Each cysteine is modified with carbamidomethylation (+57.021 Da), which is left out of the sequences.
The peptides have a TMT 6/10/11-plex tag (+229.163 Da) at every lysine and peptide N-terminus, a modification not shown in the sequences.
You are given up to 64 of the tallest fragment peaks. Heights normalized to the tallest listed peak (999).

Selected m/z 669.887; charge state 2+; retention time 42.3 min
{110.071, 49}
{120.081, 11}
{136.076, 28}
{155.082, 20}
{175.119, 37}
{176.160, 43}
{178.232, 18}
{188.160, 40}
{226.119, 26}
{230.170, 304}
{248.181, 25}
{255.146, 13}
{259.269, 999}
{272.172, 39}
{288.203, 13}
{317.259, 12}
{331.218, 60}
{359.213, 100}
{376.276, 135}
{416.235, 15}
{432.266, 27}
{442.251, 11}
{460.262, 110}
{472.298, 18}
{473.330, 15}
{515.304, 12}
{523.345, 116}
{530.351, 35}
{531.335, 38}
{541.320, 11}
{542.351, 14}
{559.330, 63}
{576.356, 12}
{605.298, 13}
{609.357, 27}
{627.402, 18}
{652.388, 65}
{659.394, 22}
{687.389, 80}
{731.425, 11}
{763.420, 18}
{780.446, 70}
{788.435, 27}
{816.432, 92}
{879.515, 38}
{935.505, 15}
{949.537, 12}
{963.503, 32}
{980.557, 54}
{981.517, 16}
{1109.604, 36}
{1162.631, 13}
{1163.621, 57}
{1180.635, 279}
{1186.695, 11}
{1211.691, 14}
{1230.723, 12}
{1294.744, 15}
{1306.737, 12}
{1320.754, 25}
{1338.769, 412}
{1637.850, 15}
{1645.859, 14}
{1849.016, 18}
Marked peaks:
376.28	y1 +K
523.35	y2 +F
652.39	y3 +E
780.45	y4 +Q
879.52	y5 +V
980.56	y6 +T
359.21	b1 +E
460.26	b2 +T
559.33	b3 +V
687.39	b4 +Q
816.43	b5 +E
963.50	b6 +F
763.42	y4-NH3
442.25	b2-H2O
541.32	b3-H2O
331.22	a1
432.27	a2
531.34	a3
659.39	a4
788.44	a5
935.51	a6
1338.77	precursor
120.08	immonium F
230.17	whole tag
Best hit: ETVQEFK, probability 99%
PTMs: only the fixed ones | Matched intensity: 48% | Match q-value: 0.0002 | Organism: Bacillus subtilis

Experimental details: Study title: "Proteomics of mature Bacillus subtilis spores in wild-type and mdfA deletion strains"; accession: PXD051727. Sample species: Bacillus subtilis PY79. Recorded for this sample: strain: PY79; material: mature spores; extract: high pH reversed-phase peptide fraction; fraction: 2. Proteolytic enzyme: trypsin. MS/MS acquired on Orbitrap Fusion.